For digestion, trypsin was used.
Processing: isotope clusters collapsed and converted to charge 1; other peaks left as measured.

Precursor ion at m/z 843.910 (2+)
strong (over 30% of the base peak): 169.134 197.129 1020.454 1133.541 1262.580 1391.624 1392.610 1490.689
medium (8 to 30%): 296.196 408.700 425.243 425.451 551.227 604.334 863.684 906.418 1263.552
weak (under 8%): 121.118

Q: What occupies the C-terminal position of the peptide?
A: Arginine, written R.

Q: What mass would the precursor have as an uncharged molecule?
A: The expression (m/z − 1.00728) × 2 evaluates to 1685.805 Da.

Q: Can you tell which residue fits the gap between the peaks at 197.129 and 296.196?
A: The spacing of 99.067 matches valine (V), whose residue mass is 99.068.

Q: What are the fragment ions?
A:
- y4+, 551.227
- y7+, 906.418
- y8+, 1020.454
- y9+, 1133.541
- y10+, 1262.580
- y11+, 1391.624
- y12+, 1490.689
- b2+, 197.129
- b3+, 296.196
- b4+, 425.243
- a2+, 169.134

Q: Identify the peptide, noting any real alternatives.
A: PVVEELNNQLESC(cam)R (near certain, 99%)

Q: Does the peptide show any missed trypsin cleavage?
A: It has none.

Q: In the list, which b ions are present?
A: b2, b3 and b4.